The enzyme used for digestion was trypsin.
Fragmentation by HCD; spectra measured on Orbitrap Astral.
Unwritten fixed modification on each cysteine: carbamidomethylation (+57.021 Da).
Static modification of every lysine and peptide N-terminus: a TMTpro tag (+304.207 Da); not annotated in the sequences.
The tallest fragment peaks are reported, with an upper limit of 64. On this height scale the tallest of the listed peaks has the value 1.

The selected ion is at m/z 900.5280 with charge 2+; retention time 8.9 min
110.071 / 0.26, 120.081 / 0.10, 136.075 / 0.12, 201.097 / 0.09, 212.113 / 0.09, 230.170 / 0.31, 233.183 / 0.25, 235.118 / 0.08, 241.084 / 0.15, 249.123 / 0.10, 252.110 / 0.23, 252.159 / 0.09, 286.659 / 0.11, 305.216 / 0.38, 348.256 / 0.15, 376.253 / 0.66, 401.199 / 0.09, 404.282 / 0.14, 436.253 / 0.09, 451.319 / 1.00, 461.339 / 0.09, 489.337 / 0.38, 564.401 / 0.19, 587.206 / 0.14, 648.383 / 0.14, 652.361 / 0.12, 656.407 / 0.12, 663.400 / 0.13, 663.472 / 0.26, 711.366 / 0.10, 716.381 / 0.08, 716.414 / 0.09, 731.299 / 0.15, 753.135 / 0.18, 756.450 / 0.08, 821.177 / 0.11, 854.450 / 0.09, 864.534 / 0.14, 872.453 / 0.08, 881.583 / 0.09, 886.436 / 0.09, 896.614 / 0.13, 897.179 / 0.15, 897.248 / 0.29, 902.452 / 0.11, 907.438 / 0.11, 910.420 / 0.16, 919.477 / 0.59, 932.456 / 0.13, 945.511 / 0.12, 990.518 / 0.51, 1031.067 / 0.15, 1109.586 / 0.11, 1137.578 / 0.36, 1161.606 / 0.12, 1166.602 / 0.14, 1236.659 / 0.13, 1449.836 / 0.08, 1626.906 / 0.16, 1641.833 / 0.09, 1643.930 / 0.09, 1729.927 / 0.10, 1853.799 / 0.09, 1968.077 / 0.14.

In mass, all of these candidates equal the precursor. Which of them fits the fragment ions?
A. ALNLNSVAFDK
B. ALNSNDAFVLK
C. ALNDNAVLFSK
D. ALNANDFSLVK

B: ALNSNDAFVLK. Per candidate, the matched b and y ions number 3 for A, 10 for B, 3 for C and 5 for D.

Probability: 99%
Ion assignments: imm F = 120.081; intact tag = 305.216; a1 = 348.256; b1 = 376.253; y1 = 451.319; a2 = 461.339; b2 = 489.337; y2 = 564.401; y3 = 663.472; y5-NH3 = 864.534; y5 = 881.583; b6-NH3 = 902.452; b6 = 919.477; b7 = 990.518; a8 = 1109.586; b8 = 1137.578; b9 = 1236.659